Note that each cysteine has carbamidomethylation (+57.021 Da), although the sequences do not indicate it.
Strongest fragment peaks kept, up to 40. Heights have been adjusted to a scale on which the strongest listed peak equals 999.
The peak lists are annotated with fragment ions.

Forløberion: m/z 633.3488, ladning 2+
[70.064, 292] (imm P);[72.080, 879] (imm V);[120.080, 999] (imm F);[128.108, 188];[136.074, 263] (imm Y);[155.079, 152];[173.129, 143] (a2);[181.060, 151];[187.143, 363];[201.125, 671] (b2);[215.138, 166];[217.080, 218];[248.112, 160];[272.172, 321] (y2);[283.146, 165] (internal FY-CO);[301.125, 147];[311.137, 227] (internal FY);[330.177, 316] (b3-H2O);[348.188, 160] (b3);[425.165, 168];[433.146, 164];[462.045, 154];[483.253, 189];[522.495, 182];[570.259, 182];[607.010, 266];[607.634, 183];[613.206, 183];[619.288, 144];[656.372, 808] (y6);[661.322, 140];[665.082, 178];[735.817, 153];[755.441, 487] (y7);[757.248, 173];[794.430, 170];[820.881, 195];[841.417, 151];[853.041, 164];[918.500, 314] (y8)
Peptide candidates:
1. VTFYVGDVLPR (99%)
Modifications: none
Elemental formula: C60H92N14O16
Precursor error: +1.2 ppm
Backbone bonds with an ion: 5 of 10
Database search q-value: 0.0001
Protein: Uncharacterized protein (HFX_3000, I3R8V4)
Organism: Haloferax mediterranei
Residues the ladder does not order: V1-T2, G6-L9, P10-R11

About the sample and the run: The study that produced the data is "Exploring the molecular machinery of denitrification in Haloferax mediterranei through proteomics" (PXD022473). Organism(s): Haloferax mediterranei ATCC 33500. Sample details: strain: R-4 (ATCC 33500); material: membrane fraction (detergent micelles); genotype: wild type; treatment: anaerobic with 50 mM nitrate (denitrifying); time: 6 days anaerobic incubation; medium: 20% salt water with 0.5% yeast extract; extract: Triton X-100 solubilised membrane proteins; method: reversed-phase peptide LC, positive ESI QTOF, Auto MS/MS. The peptides come from proteins digested with trypsin. Ion dissociation was performed by CID.